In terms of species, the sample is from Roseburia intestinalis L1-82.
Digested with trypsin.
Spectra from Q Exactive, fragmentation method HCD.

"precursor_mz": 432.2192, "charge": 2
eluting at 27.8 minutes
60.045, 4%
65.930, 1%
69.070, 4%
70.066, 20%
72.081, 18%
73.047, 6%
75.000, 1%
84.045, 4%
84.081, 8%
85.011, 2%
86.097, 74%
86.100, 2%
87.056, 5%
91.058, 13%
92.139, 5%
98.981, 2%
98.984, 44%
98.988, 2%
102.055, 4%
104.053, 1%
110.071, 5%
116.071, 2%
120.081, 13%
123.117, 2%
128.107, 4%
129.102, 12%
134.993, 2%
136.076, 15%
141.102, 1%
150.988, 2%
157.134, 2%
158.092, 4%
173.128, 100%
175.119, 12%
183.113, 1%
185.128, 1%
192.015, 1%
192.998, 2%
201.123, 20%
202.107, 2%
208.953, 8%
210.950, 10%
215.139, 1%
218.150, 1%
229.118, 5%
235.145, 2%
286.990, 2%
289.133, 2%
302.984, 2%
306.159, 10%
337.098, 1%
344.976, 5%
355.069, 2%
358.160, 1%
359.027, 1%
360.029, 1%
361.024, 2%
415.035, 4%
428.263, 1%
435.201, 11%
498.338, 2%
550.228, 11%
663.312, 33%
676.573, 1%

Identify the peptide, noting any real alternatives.
SILDEMR
Certainty: strong, 95%
Lower-ranked matches: -

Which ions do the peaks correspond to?
a1 (60.045); immonium E-H2O (84.045); immonium L/I (86.097); immonium E (102.055); immonium M (104.053); y1-NH3 (158.092); a2 (173.128); y1 (175.119); b2-H2O (183.113); b2 (201.123); internal-LD (229.118); y2-NH3 (289.133); y2 (306.159); internal-LDE (358.160); y3 (435.201); y4 (550.228); y5 (663.312)

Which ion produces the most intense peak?
m/z 173.128 is a2: the first 2 residues (SI), charge 1+, minus CO.

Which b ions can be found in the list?
b2.

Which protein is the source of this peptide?
Aminotransferase, class V (ROSINTL182_08085, C7GDT3), residues 310 to 316 (shared; other genes: 1).

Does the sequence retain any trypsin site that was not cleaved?
No site was missed.